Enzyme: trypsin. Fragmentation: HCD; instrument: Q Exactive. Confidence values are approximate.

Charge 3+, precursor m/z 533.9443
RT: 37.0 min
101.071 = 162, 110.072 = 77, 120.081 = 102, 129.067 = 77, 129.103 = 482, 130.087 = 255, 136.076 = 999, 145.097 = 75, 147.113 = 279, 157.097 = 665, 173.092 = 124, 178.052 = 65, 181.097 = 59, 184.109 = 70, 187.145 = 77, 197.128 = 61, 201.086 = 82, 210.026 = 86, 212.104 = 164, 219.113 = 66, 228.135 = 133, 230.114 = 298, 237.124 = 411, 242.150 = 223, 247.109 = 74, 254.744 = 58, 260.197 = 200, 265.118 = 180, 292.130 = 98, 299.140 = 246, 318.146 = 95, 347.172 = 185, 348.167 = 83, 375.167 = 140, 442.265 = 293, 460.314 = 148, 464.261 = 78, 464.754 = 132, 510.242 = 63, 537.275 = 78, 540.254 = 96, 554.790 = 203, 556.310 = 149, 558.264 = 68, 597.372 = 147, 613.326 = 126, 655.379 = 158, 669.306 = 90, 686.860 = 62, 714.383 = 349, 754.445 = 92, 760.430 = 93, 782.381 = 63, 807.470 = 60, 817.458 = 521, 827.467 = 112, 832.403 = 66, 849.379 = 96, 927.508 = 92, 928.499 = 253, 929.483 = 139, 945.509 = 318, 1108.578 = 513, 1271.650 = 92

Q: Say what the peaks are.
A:
mz,ion
101.071,Imm-Q
110.072,Imm-H
129.067,internal GA
129.103,a2
130.087,y1-NH3
136.076,Imm-Y
145.097,internal AT-CO
147.113,y1
157.097,b2
173.092,internal AT
212.104,internal GAT-H2O
228.135,b3
230.114,internal GAT
237.124,internal TY-CO
247.109,internal TY-H2O
260.197,y2
265.118,internal TY
292.130,internal YQ
460.314,y4
464.261,y8-H2O^2
464.754,y8-NH3^2
554.790,y9^2
597.372,y5
760.430,y6
817.458,y7
927.508,y8-H2O
928.499,y8-NH3
945.509,y8
1108.578,y9
1271.650,y10

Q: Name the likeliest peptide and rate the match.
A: VGATYYQGYHTVLK - 0.99